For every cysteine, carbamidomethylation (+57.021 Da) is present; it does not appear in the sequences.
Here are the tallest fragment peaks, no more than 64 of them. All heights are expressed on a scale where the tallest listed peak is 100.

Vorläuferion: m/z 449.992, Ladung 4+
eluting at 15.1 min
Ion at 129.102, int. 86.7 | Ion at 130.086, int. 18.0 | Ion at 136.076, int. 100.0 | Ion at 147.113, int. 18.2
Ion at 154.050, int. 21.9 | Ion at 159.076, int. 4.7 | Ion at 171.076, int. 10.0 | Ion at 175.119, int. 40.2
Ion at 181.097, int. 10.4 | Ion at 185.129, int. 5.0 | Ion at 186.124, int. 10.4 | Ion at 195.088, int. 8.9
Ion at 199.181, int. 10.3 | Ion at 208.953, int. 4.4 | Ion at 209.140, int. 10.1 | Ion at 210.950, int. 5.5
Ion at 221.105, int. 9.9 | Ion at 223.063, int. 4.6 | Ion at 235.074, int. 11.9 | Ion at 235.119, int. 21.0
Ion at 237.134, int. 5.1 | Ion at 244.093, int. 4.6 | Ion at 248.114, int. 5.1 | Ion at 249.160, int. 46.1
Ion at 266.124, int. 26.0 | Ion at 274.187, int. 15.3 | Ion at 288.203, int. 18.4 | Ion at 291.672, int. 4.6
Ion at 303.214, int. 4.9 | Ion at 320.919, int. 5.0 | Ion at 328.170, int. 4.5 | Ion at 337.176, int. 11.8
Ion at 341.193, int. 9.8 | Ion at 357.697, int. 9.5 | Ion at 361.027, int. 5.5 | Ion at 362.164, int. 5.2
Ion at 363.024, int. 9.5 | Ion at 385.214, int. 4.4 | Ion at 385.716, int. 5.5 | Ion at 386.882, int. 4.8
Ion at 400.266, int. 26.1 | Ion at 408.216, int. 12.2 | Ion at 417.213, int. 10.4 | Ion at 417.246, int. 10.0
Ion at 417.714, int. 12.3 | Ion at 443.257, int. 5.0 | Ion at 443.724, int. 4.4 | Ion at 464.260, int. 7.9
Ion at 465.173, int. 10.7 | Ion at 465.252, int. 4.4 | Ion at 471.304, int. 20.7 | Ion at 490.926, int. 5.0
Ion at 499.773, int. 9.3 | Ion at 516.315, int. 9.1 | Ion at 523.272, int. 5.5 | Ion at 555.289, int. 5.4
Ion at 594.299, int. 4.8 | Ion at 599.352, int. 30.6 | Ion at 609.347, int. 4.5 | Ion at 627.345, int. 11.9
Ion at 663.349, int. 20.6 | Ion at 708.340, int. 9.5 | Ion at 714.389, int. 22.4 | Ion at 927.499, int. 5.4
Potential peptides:
* YIGAHVSAAGGVDQAPKR	good
Modifications: none | Formula: C78H125N25O24 | Calculated mass: 1795.9329 Da | Intensity explained: 36% | Backbone bonds with an ion: 7 of 17 | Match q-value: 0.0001 | From protein: Probable endonuclease 4 (nfo, B6EKY4) | Position in protein: 3-20 | Organism: Aliivibrio salmonicida | Order not fixed by the main ion series: Y1-A8, G10-V12, D13-Q14
Fragment ions:
136.076  imm. Y
175.119  y1
249.160  a2
266.124  GAH internal
291.672  y5-NH3++
303.214  y2
357.697  y6++
400.266  y3
471.304  y4
499.773  y10++
714.389  y6
927.499  y9

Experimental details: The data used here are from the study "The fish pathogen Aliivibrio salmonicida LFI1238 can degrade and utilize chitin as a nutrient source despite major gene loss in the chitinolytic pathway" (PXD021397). This sample is of Aliivibrio salmonicida LFI1238 origin. Sample conditions: strain: LFI1238; medium: minimal medium with 1% beta-chitin as sole carbon source; time: mid-exponential phase. The proteins had been digested by trypsin. Fragment spectra were generated by HCD and measured on Q Exactive.